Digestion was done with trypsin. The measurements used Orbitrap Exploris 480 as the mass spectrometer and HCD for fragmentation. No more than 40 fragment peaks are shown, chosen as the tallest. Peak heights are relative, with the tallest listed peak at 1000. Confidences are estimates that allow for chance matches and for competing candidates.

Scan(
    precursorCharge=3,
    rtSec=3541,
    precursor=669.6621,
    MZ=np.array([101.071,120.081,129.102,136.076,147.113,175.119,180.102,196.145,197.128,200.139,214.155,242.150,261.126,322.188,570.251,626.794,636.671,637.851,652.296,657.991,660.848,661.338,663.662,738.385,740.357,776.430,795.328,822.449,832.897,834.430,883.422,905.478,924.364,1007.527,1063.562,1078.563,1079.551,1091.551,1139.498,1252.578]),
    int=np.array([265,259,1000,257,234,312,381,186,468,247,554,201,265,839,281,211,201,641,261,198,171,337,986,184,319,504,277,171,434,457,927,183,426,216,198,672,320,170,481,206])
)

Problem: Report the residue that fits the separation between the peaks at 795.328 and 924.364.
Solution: The gap comes to 129.036. The residue that fits is glutamate (E), residue mass 129.043.

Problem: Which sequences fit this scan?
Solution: QLTGQNLLSKEDENDFR [high, 99%]

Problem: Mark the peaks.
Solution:
175.119  y1 +R
322.188  y2 +F
795.328  y6
924.364  y7 +E
1139.498  y9 +SK
570.251  y9++
1252.578  y10 +L
626.794  y10++
740.357  y12++ +NL
832.897  y14++ +GQ
883.422  y15++ +T
242.150  b2 +QL
738.385  b7-NH3
101.071  a1
214.155  a2
663.662  parent-H2O+++
120.081  imm. F

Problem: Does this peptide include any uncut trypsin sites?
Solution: Yes: after K10 (1 in all).

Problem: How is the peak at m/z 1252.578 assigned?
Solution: The signal at m/z 1252.578 corresponds to y10, namely the last 10 residues (LSKEDENDFR), charge 1+.

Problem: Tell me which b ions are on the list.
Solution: b2.

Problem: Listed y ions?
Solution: y1, y2, y6, y7, y9, y10, y12, y14 and y15.